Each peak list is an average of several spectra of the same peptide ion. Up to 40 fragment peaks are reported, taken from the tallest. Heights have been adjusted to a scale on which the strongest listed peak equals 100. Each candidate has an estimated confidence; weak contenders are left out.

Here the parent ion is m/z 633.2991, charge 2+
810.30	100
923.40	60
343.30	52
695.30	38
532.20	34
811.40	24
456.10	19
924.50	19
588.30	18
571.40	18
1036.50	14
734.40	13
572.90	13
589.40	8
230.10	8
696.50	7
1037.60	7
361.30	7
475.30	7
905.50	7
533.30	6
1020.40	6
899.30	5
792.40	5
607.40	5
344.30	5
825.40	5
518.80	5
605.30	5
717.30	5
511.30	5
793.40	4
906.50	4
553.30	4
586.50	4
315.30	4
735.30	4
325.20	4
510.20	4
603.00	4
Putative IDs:
  NDLLDYGNWR	99%
PTMs: none | From protein: Uncharacterized protein YpfG (ypfG, P76559) | Residues: 201-210 | Protein's organism: Escherichia coli | Residues whose order the peaks leave open: N1-D2, W9-R10
Peak assignments:
mz,ion
230.10,b2
315.30,a3
325.20,b3-H2O
343.30,b3 or y2-H2O
361.30,y2
456.10,b4
475.30,y3
518.80,y8 2+
532.20,y4
533.30,y4 iso1
553.30,b5-H2O
571.40,b5
695.30,y5
717.30,b6-NH3
734.40,b6
735.30,b6 iso1
792.40,y6-H2O
810.30,y6
811.40,y6 iso1
923.40,y7
924.50,y7 iso1
1036.50,y8
1037.60,y8 iso1

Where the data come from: The sample was obtained from Escherichia coli. Dissociation method: CID. Fragment masses are of low resolution, good to about 0.5 m/z.